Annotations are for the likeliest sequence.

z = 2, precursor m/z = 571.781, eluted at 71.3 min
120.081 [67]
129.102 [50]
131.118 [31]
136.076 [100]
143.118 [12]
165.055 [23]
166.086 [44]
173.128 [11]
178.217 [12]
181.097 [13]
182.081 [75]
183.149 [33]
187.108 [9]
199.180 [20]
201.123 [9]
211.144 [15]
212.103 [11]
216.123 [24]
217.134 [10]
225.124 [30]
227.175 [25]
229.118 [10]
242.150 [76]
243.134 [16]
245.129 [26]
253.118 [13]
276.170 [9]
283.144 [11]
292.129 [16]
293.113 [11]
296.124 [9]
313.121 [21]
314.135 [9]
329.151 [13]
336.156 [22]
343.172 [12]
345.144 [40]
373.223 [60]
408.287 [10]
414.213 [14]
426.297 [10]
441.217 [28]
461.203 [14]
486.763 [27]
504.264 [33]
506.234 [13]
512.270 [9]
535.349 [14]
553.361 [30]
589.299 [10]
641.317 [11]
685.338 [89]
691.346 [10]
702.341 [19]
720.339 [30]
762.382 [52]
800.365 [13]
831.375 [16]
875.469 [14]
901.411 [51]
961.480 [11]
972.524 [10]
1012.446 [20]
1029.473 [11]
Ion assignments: {"y1": 182.08, "y2": 313.12, "y3": 441.22, "y5": 685.34, "y5++": 343.17, "y6": 800.37, "y7": 901.41, "y8": 1029.47, "b2": 242.15, "b6": 702.34, "b8": 961.48, "y8-NH3": 1012.45, "y8-H2O++": 506.23, "b2-NH3": 225.12, "internal-PF-CO": 217.13, "internal-PF": 245.13, "internal-FK": 276.17, "internal-TDP-H2O": 296.12, "internal-TDP": 314.14, "internal-PFK": 373.22, "internal-TDPF": 461.20, "internal-PFKM": 504.26, "immonium F": 120.08, "immonium Y": 136.08}
Likeliest peptide: IQTDPFKMY (confident)
Calculated monoisotopic mass: 1141.5478 Da
Matched intensity: 51%
Cleavages seen: 7 of 8
Protein match: Microtubule-associated protein 4 (MAP4, P27816)

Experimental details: The biological source of the sample is Homo sapiens. Recorded for this sample: extract: HLA-I bound peptides (immunoprecipitation). The peptides under study were measured in the absence of a protease digestion step. Tandem mass spectra were obtained on Orbitrap Fusion Lumos by means of HCD fragmentation.